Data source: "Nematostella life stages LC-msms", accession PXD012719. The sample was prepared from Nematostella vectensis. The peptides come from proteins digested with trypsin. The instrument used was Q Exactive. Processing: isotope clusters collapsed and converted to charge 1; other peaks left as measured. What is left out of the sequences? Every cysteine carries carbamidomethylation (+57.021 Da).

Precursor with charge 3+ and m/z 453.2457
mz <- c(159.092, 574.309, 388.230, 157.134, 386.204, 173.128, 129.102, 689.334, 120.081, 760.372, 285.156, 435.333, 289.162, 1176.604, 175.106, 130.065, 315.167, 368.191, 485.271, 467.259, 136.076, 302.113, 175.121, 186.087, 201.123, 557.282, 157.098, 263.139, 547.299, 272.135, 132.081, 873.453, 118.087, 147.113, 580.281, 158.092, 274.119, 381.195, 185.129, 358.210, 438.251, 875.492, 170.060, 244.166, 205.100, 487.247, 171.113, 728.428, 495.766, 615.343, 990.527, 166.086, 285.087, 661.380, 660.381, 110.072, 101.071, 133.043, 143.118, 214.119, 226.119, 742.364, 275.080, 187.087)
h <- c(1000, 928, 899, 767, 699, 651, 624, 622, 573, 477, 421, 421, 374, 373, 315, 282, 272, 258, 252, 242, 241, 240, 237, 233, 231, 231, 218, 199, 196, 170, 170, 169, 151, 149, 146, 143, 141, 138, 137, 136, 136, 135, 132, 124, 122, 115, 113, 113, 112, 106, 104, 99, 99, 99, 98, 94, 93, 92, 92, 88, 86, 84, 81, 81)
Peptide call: TVNAVIADWVNR [confident]
PTMs: none
Calculated mass: 1356.7150 Da
Mass error: +0.2 ppm
Matched intensity: 62%
Bond coverage: 10 of 11
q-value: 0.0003
From protein: Uncharacterized protein (NEMVEDRAFT_v1g213049, A7SJ27)
Explained peaks:
175.121: y1
289.162: y2
388.230: y3
574.309: y4
689.334: y5
760.372: y6
873.453: y7
201.123: b2
315.167: b3
386.204: b4
485.271: b5
158.092: y1-NH3
272.135: y2-NH3
557.282: y4-NH3
742.364: y6-H2O
368.191: b4-H2O
467.259: b5-H2O
173.128: a2
358.210: a4
143.118: internal-AV-CO
157.134: internal-IA-CO
171.113: internal-AV
185.129: internal-IA
186.087: internal-NA
214.119: internal-VN
274.119: internal-DW-CO
285.156: internal-VNA
302.113: internal-DW
159.092: immonium W